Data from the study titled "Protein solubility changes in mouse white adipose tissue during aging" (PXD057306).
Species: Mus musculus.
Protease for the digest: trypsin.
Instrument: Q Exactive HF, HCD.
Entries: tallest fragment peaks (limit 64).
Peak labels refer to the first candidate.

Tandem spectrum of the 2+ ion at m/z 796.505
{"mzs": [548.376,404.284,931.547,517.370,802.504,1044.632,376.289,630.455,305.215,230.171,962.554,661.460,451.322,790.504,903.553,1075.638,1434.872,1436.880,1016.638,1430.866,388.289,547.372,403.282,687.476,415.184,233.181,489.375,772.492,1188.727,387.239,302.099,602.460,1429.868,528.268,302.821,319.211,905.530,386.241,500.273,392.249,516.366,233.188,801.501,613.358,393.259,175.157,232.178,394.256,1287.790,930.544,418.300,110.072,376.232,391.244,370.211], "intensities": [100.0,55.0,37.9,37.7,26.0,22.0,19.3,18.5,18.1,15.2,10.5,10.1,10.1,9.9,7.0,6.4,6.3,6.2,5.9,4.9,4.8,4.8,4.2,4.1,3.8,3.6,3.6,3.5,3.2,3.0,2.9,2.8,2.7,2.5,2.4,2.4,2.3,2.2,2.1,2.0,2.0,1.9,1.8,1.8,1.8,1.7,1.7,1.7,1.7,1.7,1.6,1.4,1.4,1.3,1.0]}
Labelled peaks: 451.322 (y(1) +K(tmtpro)) | 548.376 (y(2) +P) | 661.460 (y(3) +L) | 790.504 (y(4) +E) | 905.530 (y(5) +D) | 962.554 (y(6) +G) | 1075.638 (y(7) +L) | 1188.727 (y(8) +I) | 404.284 (b(1) +(tmtpro)-V) | 517.370 (b(2) +I) | 630.455 (b(3) +L) | 687.476 (b(4) +G) | 802.504 (b(5) +D) | 931.547 (b(6) +E) | 1044.632 (b(7) +L) | 772.492 (y(4)-H2O) | 387.239 (y(4)-NH3++) | 376.289 (a(1)) | 489.375 (a(2)) | 602.460 (a(3)) | 903.553 (a(6)) | 1016.638 (a(7)) | 302.099 (int(GDE)) | 415.184 (int(LGDE)) | 305.215 (cleaved tag)
Match: (tmtpro)-VILGDELPK(tmtpro) 99%
Modifications: a TMTpro tag on the N-terminus and a TMTpro tag on K9 | Molecular formula: C61[13C]14H128N12[15N]4O20 | Calculated mass: 1590.9842 Da | Matched intensity: 82% | Backbone bonds with an ion: 8 of 8 | Source protein: Proteasome subunit beta type-9 (Psmb9, P28076) | Residues: 207-215 | Residues whose order the peaks leave open: none